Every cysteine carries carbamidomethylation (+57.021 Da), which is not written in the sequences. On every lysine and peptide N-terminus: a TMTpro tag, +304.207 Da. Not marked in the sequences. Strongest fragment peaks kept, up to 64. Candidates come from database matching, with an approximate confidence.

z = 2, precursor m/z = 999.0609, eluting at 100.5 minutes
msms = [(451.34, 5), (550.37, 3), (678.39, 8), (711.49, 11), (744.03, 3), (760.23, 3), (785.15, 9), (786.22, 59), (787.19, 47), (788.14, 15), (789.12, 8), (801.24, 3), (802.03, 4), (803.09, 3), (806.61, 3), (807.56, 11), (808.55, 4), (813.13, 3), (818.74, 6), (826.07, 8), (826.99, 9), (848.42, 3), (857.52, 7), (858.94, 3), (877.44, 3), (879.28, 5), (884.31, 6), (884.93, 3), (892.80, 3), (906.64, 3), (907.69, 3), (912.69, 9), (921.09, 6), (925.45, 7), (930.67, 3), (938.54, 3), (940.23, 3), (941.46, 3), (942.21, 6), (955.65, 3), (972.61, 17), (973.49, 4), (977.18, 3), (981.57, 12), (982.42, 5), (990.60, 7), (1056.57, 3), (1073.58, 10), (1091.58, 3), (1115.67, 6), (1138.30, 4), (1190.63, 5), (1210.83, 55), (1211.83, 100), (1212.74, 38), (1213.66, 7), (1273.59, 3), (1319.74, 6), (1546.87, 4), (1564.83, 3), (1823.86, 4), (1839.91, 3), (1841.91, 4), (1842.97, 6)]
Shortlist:
* EEDQATLVEQVK (fairly high, 90%)
Elemental formula: C74[13C]14H147N17[15N]4O30
Bonds covered: 7 of 11
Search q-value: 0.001
Measured neutral mass: 1996.107 Da
Annotation: y1 +K = 451.34, y2 +V = 550.37, y4 +EQ = 807.56, y5 +V = 906.64, b3 +EED = 678.39, b5 +QA = 877.44, b7 +TL = 1091.58, b8 +V = 1190.63, b9 +E = 1319.74, b7-H2O = 1073.58, y4 M+1 = 808.55

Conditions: The material is from Homo sapiens. Conditions of this sample: strain: HEK293A; material: cells; extract: streptavidin pulldown of biotinylated proteins; multiplexed conditions: Galphaq(Q209L)-TurboID, Galphaq(wild type)-TurboID, TurboID-CaaX control. Protein digestion was performed with trypsin. Note that the data were acquired on Orbitrap Fusion with CID fragmentation. Low-resolution MS/MS; allow 0.5 m/z on fragment masses.